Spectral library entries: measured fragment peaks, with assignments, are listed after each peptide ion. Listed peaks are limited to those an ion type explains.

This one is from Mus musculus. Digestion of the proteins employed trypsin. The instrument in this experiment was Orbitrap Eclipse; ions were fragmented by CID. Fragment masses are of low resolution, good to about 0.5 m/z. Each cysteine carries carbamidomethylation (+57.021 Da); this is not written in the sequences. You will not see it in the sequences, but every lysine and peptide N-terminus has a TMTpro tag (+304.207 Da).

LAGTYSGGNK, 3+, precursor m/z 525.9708
340.30[276] y4++,
383.75[444] y5++,
396.74[273] b5-H2O++,
405.61[492] b5++,
440.17[288] b6-H2O++,
449.43[527] b6++,
451.37[786] y1+,
468.84[1000] b7-H2O++,
489.44[105] b2+,
506.48[923] b8++,
546.53[78] b3+,
563.48[517] b9++,
565.44[491] y2+,
605.43[158] y3-NH3+,
622.45[461] y3+,
629.40[96] b4-H2O+,
647.39[376] b4+,
648.39[110] b4+ iso1,
679.34[214] y4+,
766.53[182] y5+,
810.43[619] b5+,
811.34[151] b5+ iso1,
897.49[342] b6+,
898.44[93] b6+ iso1,
954.39[67] b7+
Estimated confidence: high

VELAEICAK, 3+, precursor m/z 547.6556
341.70[369] y3++,
359.29[94] b4++,
398.38[263] y4++,
423.96[367] b5++,
451.41[922] y1+,
452.48[83] y1+ iso1,
463.02[47] y5++,
480.41[1000] b6++,
498.33[22] y6++,
522.52[756] y2+,
560.53[212] b7++,
595.86[521] b8++,
646.41[60] b3+,
664.46[30] y3-H2O+,
682.49[551] y3+,
683.50[83] y3+ iso1,
717.51[130] b4+,
718.52[21] b4+ iso1,
846.54[817] b5+,
847.59[109] b5+ iso1,
941.60[24] b6-H2O+,
959.59[266] b6+,
960.74[52] b6+ iso1
Estimated confidence: high